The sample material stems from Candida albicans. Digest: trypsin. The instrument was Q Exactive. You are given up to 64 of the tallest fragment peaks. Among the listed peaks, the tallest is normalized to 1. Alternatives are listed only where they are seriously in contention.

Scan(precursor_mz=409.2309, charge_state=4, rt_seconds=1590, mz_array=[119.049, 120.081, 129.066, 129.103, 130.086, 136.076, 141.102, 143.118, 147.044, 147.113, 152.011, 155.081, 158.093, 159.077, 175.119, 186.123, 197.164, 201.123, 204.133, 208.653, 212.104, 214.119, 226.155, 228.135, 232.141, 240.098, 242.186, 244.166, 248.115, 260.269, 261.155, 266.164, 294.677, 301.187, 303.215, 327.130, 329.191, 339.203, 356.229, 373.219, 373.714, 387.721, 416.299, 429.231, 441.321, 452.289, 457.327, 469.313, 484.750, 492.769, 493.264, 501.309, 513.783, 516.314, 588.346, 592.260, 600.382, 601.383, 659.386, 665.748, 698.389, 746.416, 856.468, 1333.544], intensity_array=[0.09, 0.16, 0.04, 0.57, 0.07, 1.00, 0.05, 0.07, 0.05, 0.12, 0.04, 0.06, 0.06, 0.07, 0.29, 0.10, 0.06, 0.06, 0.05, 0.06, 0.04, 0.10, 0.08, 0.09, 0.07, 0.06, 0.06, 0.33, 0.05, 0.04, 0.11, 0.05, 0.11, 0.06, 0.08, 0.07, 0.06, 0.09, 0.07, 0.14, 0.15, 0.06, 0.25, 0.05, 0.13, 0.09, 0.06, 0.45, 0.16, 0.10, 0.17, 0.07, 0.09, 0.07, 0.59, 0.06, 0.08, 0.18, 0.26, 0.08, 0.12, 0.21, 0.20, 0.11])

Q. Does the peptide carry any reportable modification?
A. No, there is none to report.

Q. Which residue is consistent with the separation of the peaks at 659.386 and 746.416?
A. Peak-to-peak difference 87.030; matches serine (S), residue mass 87.032.

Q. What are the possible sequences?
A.
  KLNIYQQSAGDLKR 0.99

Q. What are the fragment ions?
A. 175.119 -> y1 | 303.215 -> y2 | 416.299 -> y3 | 208.653 -> y3^2 | 266.164 -> y4^2 | 588.346 -> y5 | 294.677 -> y5^2 | 659.386 -> y6 | 746.416 -> y7 | 373.714 -> y7^2 | 242.186 -> b2 | 356.229 -> b3 | 469.313 -> b4 | 158.093 -> y1-17 | 856.468 -> y8-18 | 429.231 -> y8-17^2 | 492.769 -> y9-18^2 | 339.203 -> b3-17 | 452.289 -> b4-17 | 226.155 -> b4-18^2 | 441.321 -> a4 | 129.066 -> internal-AG | 159.077 -> internal-SA | 228.135 -> internal-LN | 136.076 -> Imm-Y

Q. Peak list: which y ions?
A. y1, y2, y3, y4, y5, y6 and y7.